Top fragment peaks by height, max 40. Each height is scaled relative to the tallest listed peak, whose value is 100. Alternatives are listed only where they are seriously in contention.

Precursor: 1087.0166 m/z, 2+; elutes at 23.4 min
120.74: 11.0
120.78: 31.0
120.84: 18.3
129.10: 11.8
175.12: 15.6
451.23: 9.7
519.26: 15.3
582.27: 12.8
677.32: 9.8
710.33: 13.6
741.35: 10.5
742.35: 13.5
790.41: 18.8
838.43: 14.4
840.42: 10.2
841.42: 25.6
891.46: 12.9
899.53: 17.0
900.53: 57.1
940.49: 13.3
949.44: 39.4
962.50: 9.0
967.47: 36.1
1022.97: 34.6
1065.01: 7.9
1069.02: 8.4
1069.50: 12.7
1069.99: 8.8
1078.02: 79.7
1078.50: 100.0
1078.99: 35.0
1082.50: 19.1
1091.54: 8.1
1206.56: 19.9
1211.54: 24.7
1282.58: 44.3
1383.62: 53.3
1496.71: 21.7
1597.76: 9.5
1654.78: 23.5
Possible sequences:
1) KFNEGTLTAEDEKQMFER: 99%
PTMs: none | Formula: C93H145N25O33S | Explained intensity: 69% | Backbone bonds with an ion: 15 of 17 | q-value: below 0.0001 | Source protein: Formylmethanofuran dehydrogenase subunit E related protein (MMP0965, Q6LYM5) | Species: Methanococcus maripaludis | Measured neutral mass: 2172.019 Da | Stretches of unproven order: N3-E4, F16-E17
Peak assignments:
175.12  y1
451.23  y3
519.26  b4
582.27  y4
677.32  b6
710.33  y5
790.41  b7
838.43  y6
891.46  b8
949.44  y16^2
962.50  b9
967.47  y7
1022.97  y17^2
1078.02  precursor-H2O^2
1078.50  precursor-NH3^2
1082.50  y8
1091.54  b10
1206.56  b11
1211.54  y9
1282.58  y10
1383.62  y11
1496.71  y12
1597.76  y13
1654.78  y14

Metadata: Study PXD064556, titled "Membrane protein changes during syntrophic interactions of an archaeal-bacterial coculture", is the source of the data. Organisms in this study: Nitratidesulfovibrio vulgaris str. Hildenborough and Methanococcus maripaludis S2. The sample: treatment: monoculture; material: whole cells; medium: CCMA medium, anaerobic, 37 °C; time: stationary phase. Protease for the digest: trypsin. Recorded with HCD fragmentation (instrument: Orbitrap Exploris 480).